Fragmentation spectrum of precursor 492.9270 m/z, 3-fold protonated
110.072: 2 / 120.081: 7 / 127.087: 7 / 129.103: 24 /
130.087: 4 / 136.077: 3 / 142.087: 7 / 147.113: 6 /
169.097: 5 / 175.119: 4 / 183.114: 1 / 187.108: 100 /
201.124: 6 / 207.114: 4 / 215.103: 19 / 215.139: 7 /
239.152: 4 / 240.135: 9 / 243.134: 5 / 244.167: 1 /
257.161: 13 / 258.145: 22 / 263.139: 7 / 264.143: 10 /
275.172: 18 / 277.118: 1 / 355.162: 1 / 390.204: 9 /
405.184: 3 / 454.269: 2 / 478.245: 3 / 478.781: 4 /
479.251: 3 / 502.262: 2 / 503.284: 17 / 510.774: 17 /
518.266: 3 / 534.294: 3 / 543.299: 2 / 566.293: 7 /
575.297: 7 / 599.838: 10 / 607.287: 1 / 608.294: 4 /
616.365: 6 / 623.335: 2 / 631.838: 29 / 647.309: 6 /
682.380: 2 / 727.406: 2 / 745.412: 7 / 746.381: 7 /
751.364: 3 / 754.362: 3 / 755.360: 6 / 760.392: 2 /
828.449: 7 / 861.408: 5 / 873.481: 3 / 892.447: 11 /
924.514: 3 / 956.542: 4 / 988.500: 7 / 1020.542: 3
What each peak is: {"y(1) +K": 147.113, "y(2) +Q": 275.172, "y(3) +D": 390.204, "y(4) +L": 503.284, "y(5) +L": 616.365, "y(6) +E": 745.412, "y(7) +M[Oxidation]": 892.447, "y(8) +K": 1020.542, "y(8)^2": 510.774, "y(9)^2 +E": 575.297, "y(10)^2 +L": 631.838, "b(2) +DV": 215.103, "b(7)": 861.408, "y(1)-H2O": 129.103, "y(1)-NH3": 130.087, "y(2)-H2O": 257.161, "y(2)-NH3": 258.145, "y(6)-H2O": 727.406, "y(7)-CH4SO": 828.449, "y(8)-CH4SO": 956.542, "y(8)-NH3^2": 502.262, "y(9)-CH4SO^2": 543.299, "y(9)-H2O^2": 566.293, "y(10)-CH4SO^2": 599.838, "a(2)": 187.108, "int LE-CO": 215.139, "int LE": 243.134, "int EKM[Oxidation]": 405.184, "int LEKM[Oxidation]": 518.266}
Call: DVLEKM[Oxidation]ELLDQK
Estimated probability: 0.99
PTMs: oxidation on M6 | Chemical formula: C63H109N15O23S | Monoisotopic mass: 1475.7541 Da | Precursor mass error: +3.4 ppm | Cleavages seen: 10 of 11 | Order taken from the database: D1-V2

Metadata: Source organism: Homo sapiens. Enzymatic digestion was performed using trypsin. Tandem mass spectra were obtained by HCD.